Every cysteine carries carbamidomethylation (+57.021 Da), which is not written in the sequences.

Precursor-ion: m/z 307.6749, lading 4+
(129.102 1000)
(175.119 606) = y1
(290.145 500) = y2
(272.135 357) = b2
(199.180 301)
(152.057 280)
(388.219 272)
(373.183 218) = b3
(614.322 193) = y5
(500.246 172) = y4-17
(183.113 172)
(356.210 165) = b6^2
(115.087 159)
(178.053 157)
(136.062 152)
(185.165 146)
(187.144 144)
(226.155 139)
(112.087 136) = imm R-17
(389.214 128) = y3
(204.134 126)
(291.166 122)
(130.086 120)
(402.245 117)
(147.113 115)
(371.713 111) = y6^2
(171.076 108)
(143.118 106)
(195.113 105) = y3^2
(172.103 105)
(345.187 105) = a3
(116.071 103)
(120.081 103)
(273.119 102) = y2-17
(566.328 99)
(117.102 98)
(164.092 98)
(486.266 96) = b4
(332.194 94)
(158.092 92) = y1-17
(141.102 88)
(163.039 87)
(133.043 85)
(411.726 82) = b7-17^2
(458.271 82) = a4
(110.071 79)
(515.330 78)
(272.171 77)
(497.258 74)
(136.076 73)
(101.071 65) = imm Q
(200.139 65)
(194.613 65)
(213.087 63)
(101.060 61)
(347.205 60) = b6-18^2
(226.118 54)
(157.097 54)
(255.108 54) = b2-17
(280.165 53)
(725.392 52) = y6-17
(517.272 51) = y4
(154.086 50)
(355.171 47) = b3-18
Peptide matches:
1. RDTIKPQVDR	0.99
Mods: none
Chemical formula: C51H90N18O17
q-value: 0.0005

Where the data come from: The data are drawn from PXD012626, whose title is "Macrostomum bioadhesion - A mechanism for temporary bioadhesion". The sample comes from Macrostomum lignano. The study identifies the proteins behind temporary adhesion in the flatworm Macrostomum lignano. Adhesive footprints from intact and tail-amputated worms, deglycosylated tail tissue, and lectin PNA pull-downs with blocked-lectin controls were analysed by LC-MS/MS after digestion with different proteases. Experimental condition: strain: DV1; material: adhesive footprints. Digestion: trypsin. Fragmentation by HCD; spectra measured on Q Exactive.